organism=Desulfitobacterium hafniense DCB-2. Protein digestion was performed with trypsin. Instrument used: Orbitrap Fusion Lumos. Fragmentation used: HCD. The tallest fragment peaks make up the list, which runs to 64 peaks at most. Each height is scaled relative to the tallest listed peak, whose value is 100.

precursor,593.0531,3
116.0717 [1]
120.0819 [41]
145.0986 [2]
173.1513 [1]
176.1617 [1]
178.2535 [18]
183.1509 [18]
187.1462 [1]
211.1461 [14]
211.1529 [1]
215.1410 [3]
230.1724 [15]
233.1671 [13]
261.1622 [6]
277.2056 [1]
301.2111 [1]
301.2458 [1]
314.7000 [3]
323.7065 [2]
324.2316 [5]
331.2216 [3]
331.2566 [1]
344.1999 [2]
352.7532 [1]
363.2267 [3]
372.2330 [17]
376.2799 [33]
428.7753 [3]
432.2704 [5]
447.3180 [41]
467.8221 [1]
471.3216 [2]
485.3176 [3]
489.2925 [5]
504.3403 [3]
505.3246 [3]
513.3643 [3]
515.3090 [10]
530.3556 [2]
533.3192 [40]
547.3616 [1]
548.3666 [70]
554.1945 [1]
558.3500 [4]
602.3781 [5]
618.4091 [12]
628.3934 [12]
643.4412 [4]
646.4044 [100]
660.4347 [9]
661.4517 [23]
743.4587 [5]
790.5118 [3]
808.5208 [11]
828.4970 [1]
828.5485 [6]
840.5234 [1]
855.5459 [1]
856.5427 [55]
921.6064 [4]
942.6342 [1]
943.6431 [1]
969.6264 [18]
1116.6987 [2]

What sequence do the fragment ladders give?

Neutral precursor mass: 1776.137 Da, from m/z 593.0531 at charge 3+.

y series, C-terminal residue first, counted from water plus a proton (19.018):
y1 376.2799: +357.2621 = K(+229.16)
y2 447.3180: +71.0381 = A
y3 548.3666: +101.0486 = T
y4 661.4517: +113.0851 = L/I
y5 808.5208: +147.0691 = F
y6 921.6064: +113.0856 = L/I
Whole peptide (MH+) minus the last y ion: 855.54 = residues not identified by this step

Series: b; read from: N-terminus; start: a proton (1.007):
b1 331.2216: +330.2143 = T with the terminal +229.16
b2 432.2704: +101.0488 = T
b3 533.3192: +101.0488 = T
b4 646.4044: +113.0852 = L/I
b5 743.4587: +97.0543 = P
b6 856.5427: +113.0840 = L/I
b7 969.6264: +113.0837 = L/I
b8 1116.6987: +147.0723 = F

Peptide: [TMT6plex]-TTTIPILFLTAK[TMT6plex] | calculated mass: 1776.117 Da. Note that the steps do not separate L from I.

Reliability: 99%
Fragment annotation:
376.2799 y1 +K[TMT6plex]
447.3180 y2 +A
548.3666 y3 +T
661.4517 y4 +L
808.5208 y5 +F
921.6064 y6 +L
331.2216 b1 +[TMT6plex]-T
432.2704 b2 +T
533.3192 b3 +T
646.4044 b4 +I
743.4587 b5 +P
856.5427 b6 +I
969.6264 b7 +L
1116.6987 b8 +F
530.3556 y3-H2O
643.4412 y4-H2O
790.5118 y5-H2O
515.3090 b3-H2O
628.3934 b4-H2O
505.3246 a3
618.4091 a4
828.5485 a6
183.1509 internal IP-CO
187.1462 internal TI-CO
211.1461 internal IP
215.1410 internal TI
233.1671 internal LF-CO
261.1622 internal LF
324.2316 internal IPI
120.0819 immonium F
230.1724 cleaved tag